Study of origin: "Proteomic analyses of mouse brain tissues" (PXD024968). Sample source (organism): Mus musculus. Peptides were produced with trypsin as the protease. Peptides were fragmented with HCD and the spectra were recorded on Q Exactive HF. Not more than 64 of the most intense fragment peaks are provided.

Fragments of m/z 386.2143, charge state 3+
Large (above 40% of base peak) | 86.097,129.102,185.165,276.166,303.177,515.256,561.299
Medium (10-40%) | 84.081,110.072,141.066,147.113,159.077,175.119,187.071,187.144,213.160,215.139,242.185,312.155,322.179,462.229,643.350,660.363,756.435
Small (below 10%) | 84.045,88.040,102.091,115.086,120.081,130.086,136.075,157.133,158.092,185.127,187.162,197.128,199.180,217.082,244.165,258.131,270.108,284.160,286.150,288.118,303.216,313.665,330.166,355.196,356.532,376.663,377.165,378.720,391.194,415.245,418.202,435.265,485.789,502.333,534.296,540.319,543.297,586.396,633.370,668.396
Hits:
  ADTLLKPDQR (99%)
Modifications: none | Formula: C49H85N15O17 | Intensity explained: 53% | Backbone bonds with an ion: 9 of 9 | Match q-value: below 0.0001 | Protein match: Titin (Ttn, A2ASS6) | Residues: 15516-15525 | Precursor neutral mass: 1155.621 Da
Fragment ions: y1 175.119, y2 303.177, y3 418.202, y4 515.256, y4(2+) 258.131, y5 643.350, y5(2+) 322.179, y6 756.435, y6(2+) 378.720, y7(2+) 435.265, y8(2+) 485.789, y9(2+) 543.297, b2 187.071, b3 288.118, y1-NH3 158.092, y2-NH3 286.150, y5-NH3(2+) 313.665, y9-H2O(2+) 534.296, b3-H2O 270.108, a2 159.077, TL-CO internal 187.144, TL-H2O internal 197.128, TL internal 215.139, DT internal 217.082, LK internal 242.185, DTL-H2O internal 312.155, DTL internal 330.166, imm. Q-NH3 84.045, imm. K-NH3 84.081, imm. L/I 86.097, imm. D 88.040